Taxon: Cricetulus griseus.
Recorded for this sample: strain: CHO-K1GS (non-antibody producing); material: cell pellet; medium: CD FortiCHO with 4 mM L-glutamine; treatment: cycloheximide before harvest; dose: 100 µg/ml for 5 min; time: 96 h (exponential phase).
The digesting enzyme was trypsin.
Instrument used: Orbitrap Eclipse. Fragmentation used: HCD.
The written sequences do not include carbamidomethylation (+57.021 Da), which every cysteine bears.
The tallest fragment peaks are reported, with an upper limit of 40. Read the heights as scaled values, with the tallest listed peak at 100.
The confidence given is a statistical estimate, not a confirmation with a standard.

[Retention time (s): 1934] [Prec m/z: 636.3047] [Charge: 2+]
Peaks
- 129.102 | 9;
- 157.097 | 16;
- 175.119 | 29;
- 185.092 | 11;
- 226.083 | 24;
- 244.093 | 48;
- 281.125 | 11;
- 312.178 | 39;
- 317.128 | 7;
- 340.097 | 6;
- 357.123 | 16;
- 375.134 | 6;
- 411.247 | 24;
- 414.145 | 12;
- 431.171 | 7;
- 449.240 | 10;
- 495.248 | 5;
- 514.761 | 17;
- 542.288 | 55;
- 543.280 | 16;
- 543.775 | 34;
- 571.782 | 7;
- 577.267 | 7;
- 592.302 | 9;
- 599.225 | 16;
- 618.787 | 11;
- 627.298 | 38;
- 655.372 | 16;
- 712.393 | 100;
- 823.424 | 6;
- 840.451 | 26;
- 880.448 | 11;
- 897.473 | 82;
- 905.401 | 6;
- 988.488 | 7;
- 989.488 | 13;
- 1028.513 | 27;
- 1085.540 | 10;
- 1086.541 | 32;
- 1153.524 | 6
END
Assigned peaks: {"175.119": "y1 +R", "312.178": "y2 +H", "411.247": "y3 +V", "542.288": "y4 +M", "655.372": "y5 +I", "712.393": "y6 +G", "840.451": "y7 +Q", "897.473": "y8 +G", "449.240": "y8 2+", "1028.513": "y9 +M", "514.761": "y9 2+", "571.782": "y10 2+ +N", "244.093": "b2 +EN", "375.134": "b3 +M", "823.424": "y7-NH3", "880.448": "y8-NH3", "226.083": "b2-H2O", "357.123": "b3-H2O", "414.145": "b4-H2O", "599.225": "b6-H2O", "627.298": "prec-H2O 2+", "317.128": "int MGQ", "431.171": "int NMGQ"}
Proposed peptides:
* ENMGQGIMVHR (confidence 0.99)
Modifications: none | Molecular formula: C51H86N18O16S2 | Mass error: +3.0 ppm | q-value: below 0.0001 | Precursor neutral mass: 1270.595 Da | Stretches of unproven order: none